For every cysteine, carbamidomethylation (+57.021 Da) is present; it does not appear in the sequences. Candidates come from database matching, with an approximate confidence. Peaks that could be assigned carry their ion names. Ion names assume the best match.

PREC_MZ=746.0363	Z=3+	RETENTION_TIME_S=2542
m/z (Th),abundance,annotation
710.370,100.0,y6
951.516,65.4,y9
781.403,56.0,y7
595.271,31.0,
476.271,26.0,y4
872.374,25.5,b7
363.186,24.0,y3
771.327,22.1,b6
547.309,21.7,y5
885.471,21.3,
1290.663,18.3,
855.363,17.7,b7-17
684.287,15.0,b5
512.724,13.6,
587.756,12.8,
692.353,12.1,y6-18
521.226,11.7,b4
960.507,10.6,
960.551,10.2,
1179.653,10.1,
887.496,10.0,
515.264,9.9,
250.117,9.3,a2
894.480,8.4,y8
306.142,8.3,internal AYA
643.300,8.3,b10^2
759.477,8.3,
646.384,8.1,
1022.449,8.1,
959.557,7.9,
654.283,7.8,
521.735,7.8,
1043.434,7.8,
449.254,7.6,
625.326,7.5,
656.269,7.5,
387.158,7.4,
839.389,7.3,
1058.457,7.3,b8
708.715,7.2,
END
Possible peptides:
* NYKDYSTWNLGLAYALTDK	very high
Formula: C103H150N24O32; Calculated monoisotopic mass: 2235.0848 Da; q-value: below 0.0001; Protein's organism: Caulobacter vibrioides; Order not fixed by the main ion series: N1-D4, N9-L10, T17-K19

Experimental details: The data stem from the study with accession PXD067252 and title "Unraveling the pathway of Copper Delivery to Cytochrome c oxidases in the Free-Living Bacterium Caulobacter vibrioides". Sample source (organism): Caulobacter vibrioides NA1000. Sample conditions: strain: NA1000; material: whole cells. Digest: trypsin. Tandem mass spectra were obtained on timsTOF Pro.